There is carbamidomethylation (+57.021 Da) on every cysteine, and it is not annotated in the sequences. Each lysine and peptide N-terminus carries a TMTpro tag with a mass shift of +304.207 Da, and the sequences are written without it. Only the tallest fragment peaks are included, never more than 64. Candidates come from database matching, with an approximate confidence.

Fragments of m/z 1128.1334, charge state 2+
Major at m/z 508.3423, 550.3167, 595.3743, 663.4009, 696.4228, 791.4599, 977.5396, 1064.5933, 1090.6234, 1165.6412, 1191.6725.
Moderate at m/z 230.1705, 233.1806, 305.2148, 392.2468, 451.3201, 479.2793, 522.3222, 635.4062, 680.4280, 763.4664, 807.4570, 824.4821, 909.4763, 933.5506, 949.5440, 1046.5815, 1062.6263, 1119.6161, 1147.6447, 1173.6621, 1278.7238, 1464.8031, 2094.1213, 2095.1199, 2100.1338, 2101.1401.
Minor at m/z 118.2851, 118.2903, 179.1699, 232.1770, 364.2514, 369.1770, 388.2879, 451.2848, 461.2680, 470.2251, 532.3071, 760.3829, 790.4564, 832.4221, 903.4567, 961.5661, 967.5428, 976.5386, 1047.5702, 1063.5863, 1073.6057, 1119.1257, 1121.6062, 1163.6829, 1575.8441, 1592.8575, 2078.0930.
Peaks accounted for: 305.2148 = tag ion, 364.2514 = a1, 369.1770 = int(PE(+14.02)Q), 392.2468 = b1, 451.2848 = a2, 451.3201 = y1, 461.2680 = b2-H2O, 470.2251 = int(TPE(+14.02)Q), 479.2793 = b2, 508.3423 = y2, 522.3222 = a3, 532.3071 = b3-H2O, 550.3167 = b3, 595.3743 = y3, 635.4062 = a4, 663.4009 = b4, 696.4228 = y4, 763.4664 = a5, 791.4599 = b5, 807.4570 = y5-NH3, 824.4821 = y5, 949.5440 = a6, 967.5428 = y6, 977.5396 = b6, 1046.5815 = y7-H2O, 1047.5702 = y7-NH3, 1062.6263 = a7, 1064.5933 = y7, 1073.6057 = b7-NH3, 1090.6234 = b7, 1119.1257 = prec-H2O++, 1119.6161 = prec-NH3++, 1163.6829 = a8, 1165.6412 = y8, 1173.6621 = b8-H2O, 1191.6725 = b8, 1278.7238 = y9, 1464.8031 = y10, 1575.8441 = y11-NH3, 1592.8575 = y11
ID: SSALQWLTPE(+14.02)QTSGK
Reliability: good, 90%
PTMs: methylation on E10
Chemical formula: C88[13C]14H165N21[15N]4O31
Monoisotopic mass: 2254.2454 Da
Mass error: +3.0 ppm
Explained intensity: 84%
Cleavages seen: 14 of 14
Taxon: Homo sapiens
Measured neutral mass: 2254.252 Da
Order not shown by the fragments: none

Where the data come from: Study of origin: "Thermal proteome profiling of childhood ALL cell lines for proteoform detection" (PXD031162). Species: Homo sapiens. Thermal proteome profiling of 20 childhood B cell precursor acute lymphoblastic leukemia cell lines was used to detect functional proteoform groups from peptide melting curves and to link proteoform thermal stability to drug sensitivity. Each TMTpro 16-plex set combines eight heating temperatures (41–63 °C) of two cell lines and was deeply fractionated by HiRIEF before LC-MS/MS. Digestion of the proteins employed trypsin. Spectra from Q Exactive HF, fragmentation method HCD.